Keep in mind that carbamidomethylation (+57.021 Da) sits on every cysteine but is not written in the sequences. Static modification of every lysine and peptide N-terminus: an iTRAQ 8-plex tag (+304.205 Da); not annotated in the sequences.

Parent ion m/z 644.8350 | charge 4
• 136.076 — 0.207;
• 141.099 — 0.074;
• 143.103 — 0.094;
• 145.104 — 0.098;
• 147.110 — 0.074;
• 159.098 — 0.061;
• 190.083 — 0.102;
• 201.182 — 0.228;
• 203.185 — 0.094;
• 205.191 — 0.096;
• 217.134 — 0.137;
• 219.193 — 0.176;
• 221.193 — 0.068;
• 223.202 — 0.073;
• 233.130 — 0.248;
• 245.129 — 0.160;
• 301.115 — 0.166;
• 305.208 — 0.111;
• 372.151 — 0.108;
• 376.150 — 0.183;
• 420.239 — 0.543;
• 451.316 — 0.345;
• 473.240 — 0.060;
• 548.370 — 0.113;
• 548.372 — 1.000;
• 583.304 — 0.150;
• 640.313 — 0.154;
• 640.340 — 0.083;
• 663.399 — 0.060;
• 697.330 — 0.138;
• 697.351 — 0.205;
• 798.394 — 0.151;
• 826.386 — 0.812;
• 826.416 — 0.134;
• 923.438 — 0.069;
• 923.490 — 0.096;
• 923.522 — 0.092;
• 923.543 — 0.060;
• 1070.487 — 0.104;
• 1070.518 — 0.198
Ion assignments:
- 451.316: y1
- 548.370: y2
- 663.399: y3
- 923.522: y5
- 420.239: b1
- 583.304: b2
- 640.313: b3
- 697.351: b4
- 826.386: b5
- 923.438: b6
- 1070.518: b7
- 798.394: a5
- 640.340: precursor-18^4+
- 217.134: internal PF-28
- 245.129: internal PF
- 301.115: internal DGQ
- 372.151: internal DGQA
- 376.150: internal PYD
- 473.240: internal PFID
- 136.076: immonium Y
Proposed peptide: DYGGEPFIDGQAVPYDPK - 99%
Modified residues: only the fixed ones
Chemical formula: C104[13C]14H174N26[15N]2O36
Theoretical neutral mass: 2575.3056 Da
Intensity explained: 56%
Backbone bonds with an ion: 11 of 17
Order not shown by the fragments: I8-V13, P14-Y15

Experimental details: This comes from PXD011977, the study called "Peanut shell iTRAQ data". The sample originates from Arachis hypogaea. Sample conditions: run type: fraction series; material: shell; extract: high-pH reversed-phase peptide fraction; itraq channels: mixed treatment conditions. Protein digestion was performed with trypsin. The peptides were measured on TripleTOF 5600.